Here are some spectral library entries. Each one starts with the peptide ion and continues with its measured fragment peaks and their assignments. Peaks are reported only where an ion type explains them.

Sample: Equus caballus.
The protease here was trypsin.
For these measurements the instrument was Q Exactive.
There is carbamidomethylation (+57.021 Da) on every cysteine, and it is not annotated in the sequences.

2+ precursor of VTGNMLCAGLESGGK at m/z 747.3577
130.086|33 [y1-NH3]
133.043|49 [imm(C(cam))]
147.113|36 [y1]
173.129|51 [a2]
201.124|73 [b2]
204.134|30 [y2]
240.134|41 [b3-H2O]
261.156|51 [y3]
273.120|60 [TGN internal]
303.111|23 [GNM internal]
348.188|95 [y4]
402.177|30 [LCAG internal]
459.219|36 [y5-H2O]
477.230|50 [y5]
647.335|69 [y7]
718.373|65 [y8]
878.405|100 [y9]
991.489|59 [y10]
1122.526|34 [y11]
Certainty: very high, 99%